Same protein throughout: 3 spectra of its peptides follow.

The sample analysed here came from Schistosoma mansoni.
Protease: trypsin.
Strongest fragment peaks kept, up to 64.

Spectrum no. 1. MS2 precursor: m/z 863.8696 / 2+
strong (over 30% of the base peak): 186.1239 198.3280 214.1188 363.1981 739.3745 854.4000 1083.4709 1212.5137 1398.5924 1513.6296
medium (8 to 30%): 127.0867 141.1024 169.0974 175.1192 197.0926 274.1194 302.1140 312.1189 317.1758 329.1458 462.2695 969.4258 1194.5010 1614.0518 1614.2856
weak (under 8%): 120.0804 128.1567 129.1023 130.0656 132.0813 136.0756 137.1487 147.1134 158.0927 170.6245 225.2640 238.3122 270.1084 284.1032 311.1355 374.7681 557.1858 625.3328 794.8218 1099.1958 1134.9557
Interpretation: NVDWENDDNYVSTR
Estimated confidence: 0.99
Other possibilities: nothing close
Peak identities: 186.1239 -> a2; 1212.5137 -> y10; 1083.4709 -> y9; 1398.5924 -> y11; 739.3745 -> y6; 1513.6296 -> y12; 214.1188 -> b2; 363.1981 -> y3; 854.4000 -> y7; 329.1458 -> b3; 175.1192 -> y1; 969.4258 -> y8; 274.1194 -> DW-CO internal; 1194.5010 -> y10-H2O; 462.2695 -> y4; 312.1189 -> b3-NH3; 302.1140 -> DW internal; 197.0926 -> b2-NH3; 136.0756 -> immonium Y; 625.3328 -> y5; 311.1355 -> b3-H2O; 158.0927 -> y1-NH3

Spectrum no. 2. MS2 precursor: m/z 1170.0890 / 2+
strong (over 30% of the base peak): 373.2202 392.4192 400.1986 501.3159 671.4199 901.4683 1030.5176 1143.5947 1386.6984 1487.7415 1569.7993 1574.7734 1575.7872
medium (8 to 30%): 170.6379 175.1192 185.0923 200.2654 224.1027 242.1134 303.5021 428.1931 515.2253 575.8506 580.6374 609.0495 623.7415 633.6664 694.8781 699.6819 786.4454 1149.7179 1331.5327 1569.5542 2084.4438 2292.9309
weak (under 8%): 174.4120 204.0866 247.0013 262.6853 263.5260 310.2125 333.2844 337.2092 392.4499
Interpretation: [Gln->pyro-Glu]-QLLPSGWSTGWLEDDAVKPTR
Estimated confidence: 0.99
Other possibilities: nothing close
Peak identities: 1386.6984 -> y12; 1575.7872 -> y14 isotope; 373.2202 -> y3; 1487.7415 -> y13; 1143.5947 -> y10; 1574.7734 -> y14; 501.3159 -> y4; 671.4199 -> y6; 901.4683 -> y8; 1030.5176 -> y9; 786.4454 -> y7; 428.1931 -> PSGW internal; 224.1027 -> PSG-H2O internal; 175.1192 -> y1; 185.0923 -> PS internal; 242.1134 -> PSG internal; 515.2253 -> PSGWS internal; 310.2125 -> a3

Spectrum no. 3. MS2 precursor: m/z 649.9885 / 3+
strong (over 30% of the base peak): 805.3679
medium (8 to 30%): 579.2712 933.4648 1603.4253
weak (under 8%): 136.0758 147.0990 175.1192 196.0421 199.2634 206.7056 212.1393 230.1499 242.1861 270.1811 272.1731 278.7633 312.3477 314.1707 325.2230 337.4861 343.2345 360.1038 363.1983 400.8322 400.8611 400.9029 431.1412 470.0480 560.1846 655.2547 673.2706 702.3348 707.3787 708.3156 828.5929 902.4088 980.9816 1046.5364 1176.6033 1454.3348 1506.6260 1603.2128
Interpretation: TKLDEDAELKPESETSR
Estimated confidence: 0.99
Other possibilities: nothing close
Peak identities: 805.3679 -> y7; 933.4648 -> y8; 579.2712 -> y5; 230.1499 -> b2; 175.1192 -> y1; 1046.5364 -> y9; 902.4088 -> b8; 212.1393 -> b2-H2O; 708.3156 -> y6; 360.1038 -> DED internal; 242.1861 -> KL internal; 343.2345 -> b3; 431.1412 -> DEDA internal; 363.1983 -> y3; 325.2230 -> b3-H2O; 702.3348 -> b6; 314.1707 -> AEL internal

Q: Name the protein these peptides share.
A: Serine/threonine kinase (A0A3Q0KQ72).